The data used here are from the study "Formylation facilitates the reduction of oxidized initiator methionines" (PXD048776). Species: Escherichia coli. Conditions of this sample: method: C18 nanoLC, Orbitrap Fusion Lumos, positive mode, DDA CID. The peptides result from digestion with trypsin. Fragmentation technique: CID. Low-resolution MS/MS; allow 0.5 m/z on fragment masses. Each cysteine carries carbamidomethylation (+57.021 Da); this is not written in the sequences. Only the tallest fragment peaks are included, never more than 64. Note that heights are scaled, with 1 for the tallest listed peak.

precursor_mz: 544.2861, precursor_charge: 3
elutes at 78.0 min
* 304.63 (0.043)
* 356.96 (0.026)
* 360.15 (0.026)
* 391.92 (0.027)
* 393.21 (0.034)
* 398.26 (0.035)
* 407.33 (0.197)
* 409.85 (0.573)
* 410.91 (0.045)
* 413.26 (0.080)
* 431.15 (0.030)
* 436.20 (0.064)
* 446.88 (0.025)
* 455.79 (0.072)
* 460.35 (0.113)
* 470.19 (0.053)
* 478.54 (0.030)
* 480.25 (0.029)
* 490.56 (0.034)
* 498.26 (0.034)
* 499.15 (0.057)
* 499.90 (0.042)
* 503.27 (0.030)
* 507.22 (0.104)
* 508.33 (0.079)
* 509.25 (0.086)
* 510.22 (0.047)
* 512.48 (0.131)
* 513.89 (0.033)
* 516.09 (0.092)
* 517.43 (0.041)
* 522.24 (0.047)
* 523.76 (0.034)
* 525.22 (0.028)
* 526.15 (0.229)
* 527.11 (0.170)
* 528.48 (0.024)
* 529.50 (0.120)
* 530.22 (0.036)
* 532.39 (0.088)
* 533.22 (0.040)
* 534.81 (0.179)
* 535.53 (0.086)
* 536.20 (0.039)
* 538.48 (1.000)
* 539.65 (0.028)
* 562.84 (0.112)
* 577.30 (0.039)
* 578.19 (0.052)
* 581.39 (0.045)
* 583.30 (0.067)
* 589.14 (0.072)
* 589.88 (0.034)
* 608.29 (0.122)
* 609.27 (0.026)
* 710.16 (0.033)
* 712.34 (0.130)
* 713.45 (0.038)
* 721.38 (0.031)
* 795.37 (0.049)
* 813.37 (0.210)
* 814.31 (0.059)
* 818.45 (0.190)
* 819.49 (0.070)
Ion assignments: y3 at 436.20; y4 at 507.22; y5 at 608.29; y6 at 721.38; y7 at 818.45; y7 2+ at 409.85; y8 2+ at 460.35; b5 at 470.19; b6 at 583.30; b7 at 712.34; b8 at 813.37; b8 2+ at 407.33; b10 2+ at 512.48; b11 2+ at 562.84; precursor-H2O 3+ at 538.48; y5 iso1 at 609.27; b7 iso1 at 713.45; b8 iso1 at 814.31; y7 iso1 at 819.49
Suggested sequence: PDGSIIETPITANFR (99%)
Chemical formula: C72H115N19O24
Error: +0.1 ppm
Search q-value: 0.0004
Species: Escherichia coli
Precursor neutral mass: 1629.836 Da
Stretches of unproven order: P1-I5, N13-R15